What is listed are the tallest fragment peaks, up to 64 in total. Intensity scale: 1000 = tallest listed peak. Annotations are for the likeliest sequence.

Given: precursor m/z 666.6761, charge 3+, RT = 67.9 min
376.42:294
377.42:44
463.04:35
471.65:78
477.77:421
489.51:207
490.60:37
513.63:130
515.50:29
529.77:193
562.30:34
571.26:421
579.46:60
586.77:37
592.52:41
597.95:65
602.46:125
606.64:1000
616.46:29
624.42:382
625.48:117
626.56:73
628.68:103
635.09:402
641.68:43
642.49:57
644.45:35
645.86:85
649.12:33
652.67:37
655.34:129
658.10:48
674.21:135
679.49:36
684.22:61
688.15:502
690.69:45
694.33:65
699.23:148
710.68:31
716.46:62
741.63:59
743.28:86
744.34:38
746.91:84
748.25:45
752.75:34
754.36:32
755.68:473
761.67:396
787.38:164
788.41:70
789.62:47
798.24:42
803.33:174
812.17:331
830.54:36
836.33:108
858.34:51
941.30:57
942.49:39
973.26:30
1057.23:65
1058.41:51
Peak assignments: y(1) +K[+229.1629] 376.42, y(3) +FT 624.42, y(4) +Y 787.38, y(9)++ 628.68, b(6)++ 477.77, b(7)++ +A 513.63, b(8)++ +D 571.26, b(9)++ +A 606.64, b(10)++ +Y 688.15, b(11)++ +F 761.67, b(12)++ +T 812.17, y(11)++ or b(4) 743.28, b(12)-H2O++ or b(12)-NH3++ 803.33, y(1) isotope 377.42, y(3) isotope 625.48, y(4) isotope 788.41
Sequence: [+229.1629]-HFNDPNADAYFTK[+229.1629]
Conf.: 99%
Mods: a TMT 6/10/11-plex tag on the N-terminus and a TMT 6/10/11-plex tag on K13
Theoretical neutral mass: 1997.0049 Da
Error: +0.8 ppm
Explained intensity: 55%
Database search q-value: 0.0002
Source protein: PAN2-PAN3 deadenylation complex subunit PAN3 (PAN3, Q58A45)
Taxon: Homo sapiens
Stretches of unproven order: H1-D4, P5-N6

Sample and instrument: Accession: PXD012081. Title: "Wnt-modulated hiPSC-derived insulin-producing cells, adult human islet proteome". The sample originates from Homo sapiens. Experimental condition: run type: fraction series; material: hiPSC-derived pancreatic endocrine cells and adult pancreatic islets (mixed in TMT pool); extract: basic pH reversed-phase peptide fraction. Enzyme: trypsin. The mass spectrometer used was Orbitrap Fusion, with CID as the fragmentation method. The fragment scans are low resolution (about ±0.5 m/z).